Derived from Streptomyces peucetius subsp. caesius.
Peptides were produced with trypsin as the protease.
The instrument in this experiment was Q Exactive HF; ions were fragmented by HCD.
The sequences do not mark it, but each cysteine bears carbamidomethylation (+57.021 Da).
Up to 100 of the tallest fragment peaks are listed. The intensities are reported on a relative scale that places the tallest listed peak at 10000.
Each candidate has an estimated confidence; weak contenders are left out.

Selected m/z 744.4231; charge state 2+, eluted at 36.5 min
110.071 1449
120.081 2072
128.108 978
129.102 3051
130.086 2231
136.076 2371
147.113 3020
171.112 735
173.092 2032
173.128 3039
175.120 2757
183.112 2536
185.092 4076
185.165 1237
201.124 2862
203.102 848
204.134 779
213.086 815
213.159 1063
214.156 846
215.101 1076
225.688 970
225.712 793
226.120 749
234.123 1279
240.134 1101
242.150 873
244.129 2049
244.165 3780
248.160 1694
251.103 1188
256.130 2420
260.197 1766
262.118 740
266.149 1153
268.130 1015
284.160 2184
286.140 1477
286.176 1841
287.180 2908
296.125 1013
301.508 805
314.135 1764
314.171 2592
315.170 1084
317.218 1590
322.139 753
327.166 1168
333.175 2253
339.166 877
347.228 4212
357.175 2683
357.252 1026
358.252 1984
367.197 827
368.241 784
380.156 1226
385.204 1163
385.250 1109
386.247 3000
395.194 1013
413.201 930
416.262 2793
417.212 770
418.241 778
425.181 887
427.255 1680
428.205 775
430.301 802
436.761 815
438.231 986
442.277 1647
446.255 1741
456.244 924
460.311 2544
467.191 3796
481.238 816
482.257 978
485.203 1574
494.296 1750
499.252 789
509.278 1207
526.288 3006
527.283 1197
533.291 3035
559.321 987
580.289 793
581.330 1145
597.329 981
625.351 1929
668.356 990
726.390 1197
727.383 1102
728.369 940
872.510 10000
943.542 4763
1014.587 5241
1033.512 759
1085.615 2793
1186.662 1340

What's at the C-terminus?
Lysine, symbol K.

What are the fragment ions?
y1 = 147.113 | y2 = 248.160 | y3 = 347.228 | y4 = 460.311 | y8 = 872.510 | y8(2+) = 436.761 | y9 = 943.542 | y10 = 1014.587 | y11 = 1085.615 | y12 = 1186.662 | b2 = 201.124 | y1-H2O = 129.102 | y1-NH3 = 130.086 | b2-H2O = 183.112 | b3-H2O = 284.160 | b4-H2O = 385.204 | b5-H2O = 456.244 | b6-H2O = 527.283 | a2 = 173.128 | TAA-H2O internal = 226.120 | AAP internal = 240.134 | TAA internal = 244.129 | PDT-H2O internal = 296.125 | PDT internal = 314.135 | PDTV internal = 413.201 | PDTVL internal = 526.288 | PDTVLV internal = 625.351

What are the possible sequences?
VTTTAAAPDTVLVTK (prob. 0.99)